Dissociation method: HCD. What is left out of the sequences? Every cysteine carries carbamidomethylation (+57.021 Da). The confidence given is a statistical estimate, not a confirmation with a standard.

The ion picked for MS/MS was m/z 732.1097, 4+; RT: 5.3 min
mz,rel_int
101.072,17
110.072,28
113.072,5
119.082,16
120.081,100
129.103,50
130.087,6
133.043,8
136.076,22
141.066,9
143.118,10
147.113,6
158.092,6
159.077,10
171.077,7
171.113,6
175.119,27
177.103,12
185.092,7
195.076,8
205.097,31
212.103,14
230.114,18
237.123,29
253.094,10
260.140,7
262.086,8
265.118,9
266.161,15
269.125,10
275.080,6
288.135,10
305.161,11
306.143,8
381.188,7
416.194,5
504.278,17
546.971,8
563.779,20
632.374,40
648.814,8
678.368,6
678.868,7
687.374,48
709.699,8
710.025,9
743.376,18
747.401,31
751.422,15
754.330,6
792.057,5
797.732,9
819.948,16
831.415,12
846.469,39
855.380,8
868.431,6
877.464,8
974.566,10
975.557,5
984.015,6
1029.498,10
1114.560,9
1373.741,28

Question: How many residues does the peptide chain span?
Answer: Number of residues: 25.

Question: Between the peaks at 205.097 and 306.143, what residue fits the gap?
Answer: Peak-to-peak difference 101.046; matches threonine (T), residue mass 101.048.

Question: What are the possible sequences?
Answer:
1. FGTQTYTCNVDHKPSNTKVDKTVER | near certain, 99%

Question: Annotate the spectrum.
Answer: 175.12 = y1, 504.28 = y4, 632.37 = y5, 747.40 = y6, 846.47 = y7, 974.57 = y8, 1373.74 = y12, 687.37 = y12++, 751.42 = y13++, 819.95 = y14++, 546.97 = y14+++, 877.46 = y15++, 984.02 = y17++, 709.70 = y18+++, 1114.56 = y19++, 743.38 = y19+++, 797.73 = y20+++, 831.42 = y21+++, 205.10 = b2, 306.14 = b3, 158.09 = y1-NH3, 678.37 = y12-H2O++, 288.14 = b3-H2O, 416.19 = b4-H2O, 177.10 = a2, 141.07 = GT-H2O internal, 159.08 = GT internal, 185.09 = PS internal, 212.10 = TQ-H2O internal, 230.11 = TQ internal, 237.12 = TY-CO internal, 253.09 = DH internal, 262.09 = TC internal, 265.12 = TY internal, 266.16 = HK internal, 275.08 = CN internal, 381.19 = DHK internal, 101.07 = imm. Q, 110.07 = imm. H, 120.08 = imm. F, 133.04 = imm. C(cam), 136.08 = imm. Y, 678.87 = y12-H2O++ 13C

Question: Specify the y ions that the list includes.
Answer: y1, y4, y5, y6, y7, y8, y12, y13, y14, y15, y17, y18, y19, y20 and y21.

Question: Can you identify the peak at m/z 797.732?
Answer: m/z 797.732 is labelled y20+++, which refers to the last 20 residues (YTCNVDHKPSNTKVDKTVER), charge 3+.

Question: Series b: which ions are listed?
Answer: b2 and b3.

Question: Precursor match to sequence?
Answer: The calculated value is m/z 732.1094, and the resulting error is +0.3 ppm.